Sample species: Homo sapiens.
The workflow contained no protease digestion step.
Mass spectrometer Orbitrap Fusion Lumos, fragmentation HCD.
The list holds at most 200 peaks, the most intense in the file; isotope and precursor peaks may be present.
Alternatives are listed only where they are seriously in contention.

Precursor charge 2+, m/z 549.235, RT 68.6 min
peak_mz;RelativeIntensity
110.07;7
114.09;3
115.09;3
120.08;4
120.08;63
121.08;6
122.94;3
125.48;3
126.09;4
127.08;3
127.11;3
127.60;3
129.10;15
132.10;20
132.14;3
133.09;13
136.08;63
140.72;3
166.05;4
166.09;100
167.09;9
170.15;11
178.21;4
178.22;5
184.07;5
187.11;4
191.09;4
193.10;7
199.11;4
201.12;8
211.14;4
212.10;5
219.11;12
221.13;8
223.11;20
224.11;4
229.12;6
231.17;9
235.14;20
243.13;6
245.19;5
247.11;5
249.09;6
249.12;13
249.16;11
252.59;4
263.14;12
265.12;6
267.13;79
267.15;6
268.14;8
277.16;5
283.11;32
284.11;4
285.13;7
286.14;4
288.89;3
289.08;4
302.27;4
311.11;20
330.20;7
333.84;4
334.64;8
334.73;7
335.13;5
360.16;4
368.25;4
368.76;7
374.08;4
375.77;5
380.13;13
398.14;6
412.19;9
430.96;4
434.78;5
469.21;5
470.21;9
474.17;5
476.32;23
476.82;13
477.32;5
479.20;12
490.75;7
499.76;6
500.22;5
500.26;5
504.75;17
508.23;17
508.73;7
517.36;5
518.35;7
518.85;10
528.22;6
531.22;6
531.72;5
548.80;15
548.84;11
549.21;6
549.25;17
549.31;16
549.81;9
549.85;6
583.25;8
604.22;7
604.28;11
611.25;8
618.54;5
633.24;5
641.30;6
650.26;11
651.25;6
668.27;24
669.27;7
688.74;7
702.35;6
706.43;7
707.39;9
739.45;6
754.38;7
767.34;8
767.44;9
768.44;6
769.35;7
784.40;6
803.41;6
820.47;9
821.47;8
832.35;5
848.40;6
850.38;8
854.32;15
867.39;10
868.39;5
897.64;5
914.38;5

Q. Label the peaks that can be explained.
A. 166.09 (y1 +F) | 267.13 (y2 +T) | 311.11 (b2 +M(ox)Y) | 398.14 (b3 +S) | 611.25 (b5 +VN) | 668.27 (b6 +G) | 249.12 (y2-H2O) | 412.19 (y3-H2O) | 469.21 (y4-H2O) | 583.25 (y5-H2O) | 769.35 (y7-H2O) | 247.11 (b2-CH4SO) | 380.13 (b3-H2O) | 479.20 (b4-H2O) | 604.28 (b6-CH4SO) | 650.26 (b6-H2O) | 651.25 (b6-NH3) | 767.34 (b7-CH4SO) | 868.39 (b8-CH4SO) | 914.38 (b8-H2O) | 283.11 (a2) | 187.11 (int SV) | 265.12 (int YT) | 335.13 (int NGY) | 120.08 (F immonium) | 136.08 (Y immonium) | 121.08 (F immonium M+1) | 167.09 (y1 M+1) | 268.14 (y2 M+1) | 284.11 (a2 M+1) | 669.27 (b6 M+1)

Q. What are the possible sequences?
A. M(ox)YSVNGYTF, probability 0.99